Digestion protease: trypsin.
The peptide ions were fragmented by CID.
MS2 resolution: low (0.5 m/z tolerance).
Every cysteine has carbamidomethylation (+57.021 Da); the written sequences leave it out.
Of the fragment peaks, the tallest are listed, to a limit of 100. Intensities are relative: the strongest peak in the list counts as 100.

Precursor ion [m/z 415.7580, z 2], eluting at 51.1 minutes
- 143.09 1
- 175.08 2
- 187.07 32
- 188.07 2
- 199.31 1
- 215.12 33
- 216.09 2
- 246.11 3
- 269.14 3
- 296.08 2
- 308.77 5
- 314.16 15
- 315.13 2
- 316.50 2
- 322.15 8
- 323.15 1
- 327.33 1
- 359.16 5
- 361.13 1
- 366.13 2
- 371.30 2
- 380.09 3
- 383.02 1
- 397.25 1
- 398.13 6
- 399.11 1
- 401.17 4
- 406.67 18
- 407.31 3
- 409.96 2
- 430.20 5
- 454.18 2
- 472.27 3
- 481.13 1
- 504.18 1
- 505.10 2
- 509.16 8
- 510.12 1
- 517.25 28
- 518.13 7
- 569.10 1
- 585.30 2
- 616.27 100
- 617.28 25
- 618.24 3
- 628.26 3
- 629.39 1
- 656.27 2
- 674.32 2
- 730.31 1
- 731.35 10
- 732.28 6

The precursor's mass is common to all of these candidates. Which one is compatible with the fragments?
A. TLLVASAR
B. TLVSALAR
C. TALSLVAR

B
Ion matches (b and y): 7 for A, 13 for B and 4 for C.

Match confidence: high
Ion assignments: 175.08 [y1], 187.07 [a2], 215.12 [b2], 246.11 [y2], 308.77 [y6^2], 314.16 [b3], 359.16 [y3], 401.17 [b4], 406.67 [p-18^2], 430.20 [y4], 454.18 [b5-18], 472.27 [b5], 517.25 [y5], 518.13 [y5 isotope], 585.30 [b6], 616.27 [y6], 617.28 [y6 isotope]